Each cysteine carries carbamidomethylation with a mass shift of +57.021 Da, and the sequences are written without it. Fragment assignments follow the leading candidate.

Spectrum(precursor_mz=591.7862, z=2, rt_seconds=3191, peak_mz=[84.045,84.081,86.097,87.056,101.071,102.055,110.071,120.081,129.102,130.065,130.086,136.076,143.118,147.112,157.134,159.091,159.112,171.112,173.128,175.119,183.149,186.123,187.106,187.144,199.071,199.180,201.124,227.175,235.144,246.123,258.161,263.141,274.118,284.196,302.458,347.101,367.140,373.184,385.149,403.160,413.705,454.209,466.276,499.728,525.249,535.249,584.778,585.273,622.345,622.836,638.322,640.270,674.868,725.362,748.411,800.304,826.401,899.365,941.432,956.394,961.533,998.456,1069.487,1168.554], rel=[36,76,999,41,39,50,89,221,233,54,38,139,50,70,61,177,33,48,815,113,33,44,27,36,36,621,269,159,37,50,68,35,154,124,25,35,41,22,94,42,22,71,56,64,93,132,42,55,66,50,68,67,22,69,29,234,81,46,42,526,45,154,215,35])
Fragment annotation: y1 = 147.11 | y3 = 454.21 | y4 = 525.25 | y5 = 640.27 | y6 = 800.30 | y7 = 899.37 | y8 = 956.39 | y9 = 1069.49 | y9(2+) = 535.25 | b2 = 227.18 | b3 = 284.20 | y1-18 = 129.10 | y1-17 = 130.09 | a2 = 199.18 | int IG-28 = 143.12 | int IG = 171.11 | int CDA = 347.10 | Imm-K-17 = 84.08 | Imm-L/I = 86.10 | Imm-F = 120.08
Leading candidate: IIGVCDACFK [confident, 99%]
PTMs: only the fixed ones | Molecular formula: C51H83N13O15S2 | Theoretical neutral mass: 1181.5573 Da | Share of listed intensity explained: 53% | Bonds covered: 8 of 9 | Taxon: Nasonia vitripennis | Precursor neutral mass: 1181.558 Da
Likely co-fragmented peptide: SLESWVAGDTSGDYKR/3 at m/z 590.95, with y1 = 175.12 | b2 = 201.12 | y3 = 466.28 | y5 = 638.32 | y7 = 826.40 | y8 = 941.43 | y9 = 998.46 | y11 = 1168.55

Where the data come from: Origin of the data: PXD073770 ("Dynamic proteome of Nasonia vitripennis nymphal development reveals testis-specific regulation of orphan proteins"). The sample was prepared from Nasonia vitripennis. Proteins were proteolysed with trypsin. The instrument in this experiment was Q Exactive HF.